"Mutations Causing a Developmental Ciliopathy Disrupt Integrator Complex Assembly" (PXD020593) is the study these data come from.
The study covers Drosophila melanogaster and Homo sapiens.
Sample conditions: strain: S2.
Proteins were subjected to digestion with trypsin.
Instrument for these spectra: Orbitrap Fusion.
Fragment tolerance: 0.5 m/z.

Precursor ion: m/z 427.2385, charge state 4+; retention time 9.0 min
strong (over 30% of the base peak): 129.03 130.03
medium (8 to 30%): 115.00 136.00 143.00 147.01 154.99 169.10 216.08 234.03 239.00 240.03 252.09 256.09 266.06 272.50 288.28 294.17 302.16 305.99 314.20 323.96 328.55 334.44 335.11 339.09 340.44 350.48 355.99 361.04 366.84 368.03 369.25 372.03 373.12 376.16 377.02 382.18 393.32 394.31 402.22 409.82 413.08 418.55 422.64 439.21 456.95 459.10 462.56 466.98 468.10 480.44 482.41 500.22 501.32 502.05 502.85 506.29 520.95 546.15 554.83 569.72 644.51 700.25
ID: KQHTGLKPGVNSGPASK
P(correct): 99%
Modified residues: none
Molecular formula: C73H124N24O23
Protein match: Mediator of RNA polymerase II transcription subunit 1 (MED1, Q9VP05)
Residues: 1227-1243
Protein's organism: Drosophila melanogaster
Stretches of unproven order: K1-N11, P14-A15
Assignments:
- 129.03: y1-H2O or b2(2+)
- 147.01: y1
- 234.03: y2
- 376.16: b3-H2O
- 402.22: y4
- 459.10: y5
- 546.15: y6